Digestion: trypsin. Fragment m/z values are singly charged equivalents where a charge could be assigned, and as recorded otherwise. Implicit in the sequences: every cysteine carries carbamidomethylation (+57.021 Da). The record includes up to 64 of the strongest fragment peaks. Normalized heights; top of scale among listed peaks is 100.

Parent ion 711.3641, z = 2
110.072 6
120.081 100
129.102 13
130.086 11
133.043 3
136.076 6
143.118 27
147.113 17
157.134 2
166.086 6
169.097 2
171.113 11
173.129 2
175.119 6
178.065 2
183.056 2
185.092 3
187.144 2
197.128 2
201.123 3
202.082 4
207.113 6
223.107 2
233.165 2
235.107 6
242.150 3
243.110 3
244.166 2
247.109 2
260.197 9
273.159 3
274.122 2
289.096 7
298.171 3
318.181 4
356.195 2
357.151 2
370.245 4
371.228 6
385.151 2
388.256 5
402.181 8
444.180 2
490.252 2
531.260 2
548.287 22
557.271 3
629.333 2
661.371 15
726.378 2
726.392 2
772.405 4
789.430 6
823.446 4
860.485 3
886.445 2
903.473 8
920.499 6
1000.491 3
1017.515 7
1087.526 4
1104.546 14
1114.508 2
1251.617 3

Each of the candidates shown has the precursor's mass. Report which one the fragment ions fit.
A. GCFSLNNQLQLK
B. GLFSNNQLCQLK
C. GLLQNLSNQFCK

Answer: B
The b and y ion matches total 3 for A, 12 for B and 3 for C.

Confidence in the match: firm
Fragment matches: 120.08 is imm. F | 129.10 is y(1)-H2O | 130.09 is y(1)-NH3 | 133.04 is imm. C(cam) | 143.12 is a(2) | 147.11 is y(1) | 171.11 is b(2) | 202.08 is int SN | 207.11 is int FS-CO | 235.11 is int FS | 242.15 is int QL | 243.11 is int NQ | 260.20 is y(2) | 274.12 is int LC | 289.10 is int CQ | 318.18 is b(3) | 356.20 is int NQL | 357.15 is int NNQ | 370.25 is y(3)-H2O | 371.23 is y(3)-NH3 | 388.26 is y(3) | 402.18 is int QLC | 531.26 is y(4)-NH3 | 548.29 is y(4) | 661.37 is y(5) | 772.41 is y(6)-NH3 | 789.43 is y(6) | 886.45 is y(7)-NH3 | 903.47 is y(7) | 1000.49 is y(8)-NH3 | 1017.52 is y(8) | 1087.53 is y(9)-NH3 | 1104.55 is y(9) | 1251.62 is y(10)